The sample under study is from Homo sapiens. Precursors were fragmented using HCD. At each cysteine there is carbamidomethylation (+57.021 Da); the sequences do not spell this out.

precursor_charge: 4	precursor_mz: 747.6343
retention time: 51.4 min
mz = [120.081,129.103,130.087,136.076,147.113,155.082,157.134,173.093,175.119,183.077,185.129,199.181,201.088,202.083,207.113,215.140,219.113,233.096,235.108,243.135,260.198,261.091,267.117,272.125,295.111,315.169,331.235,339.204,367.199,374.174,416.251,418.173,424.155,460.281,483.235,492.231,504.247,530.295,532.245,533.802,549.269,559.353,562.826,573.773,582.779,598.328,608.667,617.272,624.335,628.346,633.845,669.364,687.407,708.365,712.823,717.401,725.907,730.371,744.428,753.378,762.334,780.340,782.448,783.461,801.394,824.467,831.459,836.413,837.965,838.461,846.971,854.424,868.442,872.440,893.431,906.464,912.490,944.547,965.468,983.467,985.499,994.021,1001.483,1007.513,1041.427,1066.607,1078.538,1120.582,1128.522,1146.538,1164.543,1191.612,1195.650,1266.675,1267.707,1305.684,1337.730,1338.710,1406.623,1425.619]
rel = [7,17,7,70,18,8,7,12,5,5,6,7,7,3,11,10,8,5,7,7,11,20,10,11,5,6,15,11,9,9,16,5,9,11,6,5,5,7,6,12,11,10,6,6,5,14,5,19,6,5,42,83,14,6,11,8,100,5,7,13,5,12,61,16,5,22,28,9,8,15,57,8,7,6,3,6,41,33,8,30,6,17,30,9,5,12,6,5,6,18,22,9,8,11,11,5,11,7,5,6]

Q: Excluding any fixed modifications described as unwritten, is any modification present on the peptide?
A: Nope.

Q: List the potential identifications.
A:
- EAAIKEETEYMELLAAEKHQVEALKN | high, 99%

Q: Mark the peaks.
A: 1066.607 y9; 533.802 y9 2+; 1195.650 y10; 598.328 y10 2+; 1266.675 y11; 633.845 y11 2+; 1337.730 y12; 669.364 y12 2+; 725.907 y13 2+; 782.448 y14 2+; 846.971 y15 2+; 912.490 y16 2+; 608.667 y16 3+; 994.021 y17 2+; 868.442 y22 3+; 201.088 b2; 272.125 b3; 872.440 b8; 1001.483 b9; 1164.543 b10; 582.779 b10 2+; 712.823 b12 2+; 717.401 y13-NH3 2+; 837.965 y15-H2O 2+; 838.461 y15-NH3 2+; 183.077 b2-H2O; 367.199 b4-H2O; 624.335 b6-H2O; 753.378 b7-H2O; 854.424 b8-H2O; 983.467 b9-H2O; 1146.538 b10-H2O; 573.773 b10-H2O 2+; 1406.623 b12-H2O; 173.093 a2; 157.134 int. AI-CO; 185.129 int. AI; 215.140 int. EL-CO; 233.096 int. ME-CO; 243.135 int. EL; 261.091 int. ME; 267.117 int. YM-CO; 295.111 int. YM; 374.174 int. MEL; 424.155 int. EYM; 136.076 Imm-Y

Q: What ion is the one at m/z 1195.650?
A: m/z: 1195.650 | Ion: y10 | Description: the last 10 residues (EKHQVEALKN), charge 1+